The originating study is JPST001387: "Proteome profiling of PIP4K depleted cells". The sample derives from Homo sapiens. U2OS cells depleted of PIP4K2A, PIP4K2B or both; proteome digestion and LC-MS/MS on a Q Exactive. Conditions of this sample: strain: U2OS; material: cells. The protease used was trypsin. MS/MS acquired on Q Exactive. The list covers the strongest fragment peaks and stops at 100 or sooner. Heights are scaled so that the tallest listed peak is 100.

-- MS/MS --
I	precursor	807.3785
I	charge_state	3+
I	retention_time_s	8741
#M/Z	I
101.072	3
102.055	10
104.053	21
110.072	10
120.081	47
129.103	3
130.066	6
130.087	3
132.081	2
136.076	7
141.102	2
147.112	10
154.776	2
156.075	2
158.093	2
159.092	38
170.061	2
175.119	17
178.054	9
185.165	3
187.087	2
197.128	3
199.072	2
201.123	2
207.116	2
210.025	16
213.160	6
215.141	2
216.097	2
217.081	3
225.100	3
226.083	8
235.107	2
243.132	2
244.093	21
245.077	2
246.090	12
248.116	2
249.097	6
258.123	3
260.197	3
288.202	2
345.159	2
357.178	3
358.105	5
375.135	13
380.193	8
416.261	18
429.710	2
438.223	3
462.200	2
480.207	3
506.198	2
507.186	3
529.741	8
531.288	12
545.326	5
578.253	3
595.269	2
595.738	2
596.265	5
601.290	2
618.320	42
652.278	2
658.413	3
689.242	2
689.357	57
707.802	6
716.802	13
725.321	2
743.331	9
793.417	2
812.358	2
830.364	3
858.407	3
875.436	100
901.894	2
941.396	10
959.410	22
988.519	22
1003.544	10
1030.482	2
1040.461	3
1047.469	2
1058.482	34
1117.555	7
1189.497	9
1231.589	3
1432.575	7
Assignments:
875.436,y7
689.357,y6
120.081,F immonium
618.320,y5
159.092,W immonium
1058.482,b9
959.410,b8
988.519,y8
244.093,int. NE
104.053,M immonium
416.261,y3
175.119,y1
716.802,b12^2
375.135,int. MNE
246.090,int. MN
531.288,y4
941.396,b8-H2O
110.072,H immonium
102.055,a1
1189.497,b10
743.331,b6
226.083,int. NE-H2O
529.741,b9^2
380.193,b3
1117.555,y9
707.802,b12-H2O^2
596.265,b5
578.253,b5-H2O
101.072,Q immonium
217.081,int. SE
480.207,b8^2
1231.589,y10
357.178,int. NEI
438.223,y7^2
1040.461,b9-H2O
858.407,y7-NH3
830.364,b7
258.123,int. WA
812.358,b7-H2O
288.202,y2
235.107,int. FS
216.097,int. NE-CO
901.894,b15^2
1030.482,a9
601.290,y5-NH3
215.141,a2
725.321,b6-H2O
595.269,b10^2
652.278,b11^2
345.159,int. VMN
199.072,int. SE-H2O
429.710,y7-NH3^2
243.132,b2
158.093,y1-NH3
Plausible peptides:
  ELHSEFSEVMNEIWASDQIR	high, 99%
Calculated monoisotopic mass: 2419.1114 Da
Bond coverage: 17 of 19
Observed mass: 2419.114 Da
Residues the ladder does not order: E1-L2, S4-E5